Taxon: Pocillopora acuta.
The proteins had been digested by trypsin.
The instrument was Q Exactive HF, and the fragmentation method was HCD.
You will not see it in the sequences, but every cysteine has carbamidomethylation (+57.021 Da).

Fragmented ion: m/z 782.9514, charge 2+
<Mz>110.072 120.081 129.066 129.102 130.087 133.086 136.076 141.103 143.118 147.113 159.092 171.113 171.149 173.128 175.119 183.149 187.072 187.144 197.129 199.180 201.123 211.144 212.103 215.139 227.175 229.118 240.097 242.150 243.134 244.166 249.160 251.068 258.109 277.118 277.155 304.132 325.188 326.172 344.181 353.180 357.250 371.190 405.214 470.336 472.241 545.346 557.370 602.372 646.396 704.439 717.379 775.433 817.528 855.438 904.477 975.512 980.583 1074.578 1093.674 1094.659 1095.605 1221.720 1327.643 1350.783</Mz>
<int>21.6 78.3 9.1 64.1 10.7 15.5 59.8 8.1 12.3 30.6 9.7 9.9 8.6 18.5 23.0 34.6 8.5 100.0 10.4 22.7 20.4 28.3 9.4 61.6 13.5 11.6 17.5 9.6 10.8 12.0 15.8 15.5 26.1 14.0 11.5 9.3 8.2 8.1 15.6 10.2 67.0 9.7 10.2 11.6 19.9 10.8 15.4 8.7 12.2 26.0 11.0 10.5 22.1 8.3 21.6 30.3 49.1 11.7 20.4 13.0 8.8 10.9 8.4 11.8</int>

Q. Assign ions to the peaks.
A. 147.113 y1 +K, 357.250 y3 +PI, 470.336 y4 +L, 557.370 y5 +S, 704.439 y6 +F, 817.528 y7 +L, 980.583 y8 +Y, 1093.674 y9 +I, 1221.720 y10 +Q, 1350.783 y11 +E, 215.139 b2 +TL, 344.181 b3 +E, 472.241 b4 +Q, 129.102 y1-H2O, 130.087 y1-NH3, 602.372 y10-H2O^2+, 197.129 b2-H2O, 326.172 b3-H2O, 187.144 a2, 173.128 SL-CO internal, 183.149 LP-CO internal, 201.123 SL internal, 211.144 LP internal, 240.097 EQ-H2O internal, 242.150 QI internal, 243.134 LE internal, 249.160 IY-CO internal, 258.109 EQ internal, 277.155 IY internal, 405.214 QIY internal, 120.081 immonium F, 136.076 immonium Y

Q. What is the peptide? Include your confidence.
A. TLEQIYLFSLPIK (high, 99%)

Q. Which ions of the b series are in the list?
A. b2, b3 and b4.

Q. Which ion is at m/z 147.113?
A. The ion observed at m/z 147.113 is y1. It represents the last residue (K), charge 1+.

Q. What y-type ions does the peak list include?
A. y1, y3, y4, y5, y6, y7, y8, y9, y10 and y11.